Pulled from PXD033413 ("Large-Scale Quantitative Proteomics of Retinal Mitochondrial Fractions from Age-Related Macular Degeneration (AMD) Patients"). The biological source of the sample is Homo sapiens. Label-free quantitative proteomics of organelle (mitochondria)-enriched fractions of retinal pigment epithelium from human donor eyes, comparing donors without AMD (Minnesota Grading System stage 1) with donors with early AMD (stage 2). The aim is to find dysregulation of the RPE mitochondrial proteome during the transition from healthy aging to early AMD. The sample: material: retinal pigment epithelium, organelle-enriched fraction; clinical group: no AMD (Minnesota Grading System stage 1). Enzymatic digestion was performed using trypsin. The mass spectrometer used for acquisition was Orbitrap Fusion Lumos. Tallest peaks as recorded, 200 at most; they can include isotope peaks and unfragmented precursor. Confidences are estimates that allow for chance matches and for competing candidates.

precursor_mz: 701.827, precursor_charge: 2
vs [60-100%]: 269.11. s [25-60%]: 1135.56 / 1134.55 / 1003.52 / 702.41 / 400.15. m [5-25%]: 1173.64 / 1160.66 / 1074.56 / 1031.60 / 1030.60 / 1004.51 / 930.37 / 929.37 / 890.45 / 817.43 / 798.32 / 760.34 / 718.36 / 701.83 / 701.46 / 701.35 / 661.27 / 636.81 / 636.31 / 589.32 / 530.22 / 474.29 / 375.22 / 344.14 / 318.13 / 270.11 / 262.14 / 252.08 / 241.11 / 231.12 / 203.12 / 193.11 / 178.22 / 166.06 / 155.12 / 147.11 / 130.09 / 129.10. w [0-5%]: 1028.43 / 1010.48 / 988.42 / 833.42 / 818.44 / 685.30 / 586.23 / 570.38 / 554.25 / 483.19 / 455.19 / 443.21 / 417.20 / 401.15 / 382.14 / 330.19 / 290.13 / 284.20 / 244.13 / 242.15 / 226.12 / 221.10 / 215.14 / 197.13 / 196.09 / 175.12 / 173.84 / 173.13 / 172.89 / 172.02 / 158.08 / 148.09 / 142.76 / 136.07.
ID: MHMWVEDVLDK
Certainty: 99%
Intensity explained: 64% | Neutral mass: 1401.639 Da | Residues whose order the peaks leave open: none
Labelled peaks: 129.10 is y1-H2O; 130.09 is y1-NH3; 147.11 is y1; 241.11 is a2; 244.13 is y2-H2O; 262.14 is y2; 269.11 is b2; 270.11 is b2 M+1; 290.13 is internal-MW-CO; 318.13 is internal-MW; 344.14 is internal-VED; 375.22 is y3; 382.14 is b3-H2O; 400.15 is b3; 401.15 is b3 M+1; 417.20 is internal-MWV; 443.21 is internal-VEDV; 455.19 is internal-HMW; 474.29 is y4; 530.22 is internal-WVED; 554.25 is internal-HMWV; 586.23 is b4; 589.32 is y5; 636.31 is y10++; 636.81 is y10++ M+1; 685.30 is b5; 718.36 is y6; 817.43 is y7; 818.44 is y7 M+1; 929.37 is b7; 930.37 is b7 M+1; 1003.52 is y8; 1004.51 is y8 M+1; 1028.43 is b8; 1134.55 is y9; 1135.56 is y9 M+1